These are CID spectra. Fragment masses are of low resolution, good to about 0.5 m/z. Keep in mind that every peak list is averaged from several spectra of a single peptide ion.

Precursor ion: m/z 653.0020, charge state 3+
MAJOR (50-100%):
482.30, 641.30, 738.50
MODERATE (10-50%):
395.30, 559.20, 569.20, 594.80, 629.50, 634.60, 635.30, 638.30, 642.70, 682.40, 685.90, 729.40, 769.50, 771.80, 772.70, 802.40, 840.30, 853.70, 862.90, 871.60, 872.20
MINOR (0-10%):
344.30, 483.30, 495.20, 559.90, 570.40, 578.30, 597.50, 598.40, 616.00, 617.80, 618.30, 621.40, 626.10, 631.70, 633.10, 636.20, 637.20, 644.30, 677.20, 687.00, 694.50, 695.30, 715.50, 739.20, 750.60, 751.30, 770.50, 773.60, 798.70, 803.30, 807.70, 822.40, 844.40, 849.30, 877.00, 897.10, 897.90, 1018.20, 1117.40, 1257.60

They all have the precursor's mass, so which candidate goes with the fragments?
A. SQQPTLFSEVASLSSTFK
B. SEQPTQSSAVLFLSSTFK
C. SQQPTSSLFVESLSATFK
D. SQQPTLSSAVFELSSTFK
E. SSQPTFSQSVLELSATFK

Candidate A. Matched b and y ions stand at 13 for A, 5 for B, 6 for C, 7 for D and 2 for E.

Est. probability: 99%
Annotated peaks: y3 395.30, y4 482.30, y5 569.20, y6 682.40, y7 769.50, y8 840.30, y11++ 578.30, y15++ 807.70, b3 344.30, b7 802.40, b10 1117.40, b10++ 559.20, b11++ 594.80, b13++ 695.30, b14++ 738.50, y8-H2O 822.40, b12-H2O 1257.60, b12-H2O++ 629.50, b13-H2O++ 685.90, b14-H2O++ 729.40, b17-H2O++ 897.10, b12++ or b6-NH3 638.30, y16++ or b8-H2O 871.60, y4 isotope 483.30, y7 isotope 770.50, b7 isotope 803.30